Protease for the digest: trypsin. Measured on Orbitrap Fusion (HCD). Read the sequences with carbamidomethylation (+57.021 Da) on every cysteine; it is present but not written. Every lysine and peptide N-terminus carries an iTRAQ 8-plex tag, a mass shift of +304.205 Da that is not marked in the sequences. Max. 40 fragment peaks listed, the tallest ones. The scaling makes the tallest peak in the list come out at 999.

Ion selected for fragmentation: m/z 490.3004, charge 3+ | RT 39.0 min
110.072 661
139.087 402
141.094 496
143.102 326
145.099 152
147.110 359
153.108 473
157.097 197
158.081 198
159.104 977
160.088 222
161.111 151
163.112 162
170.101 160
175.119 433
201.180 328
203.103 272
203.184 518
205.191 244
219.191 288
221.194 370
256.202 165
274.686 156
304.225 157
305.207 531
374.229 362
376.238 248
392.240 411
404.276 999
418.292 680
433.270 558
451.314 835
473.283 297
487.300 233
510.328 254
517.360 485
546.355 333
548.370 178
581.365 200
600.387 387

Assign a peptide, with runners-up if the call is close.
- LVSQHLQALR | 0.98

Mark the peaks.
418.292 -> b_1, 110.072 -> Imm-H, 517.360 -> b_2, 175.119 -> y_1, 600.387 -> y_5, 487.300 -> y_4

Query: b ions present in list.
b1 and b2.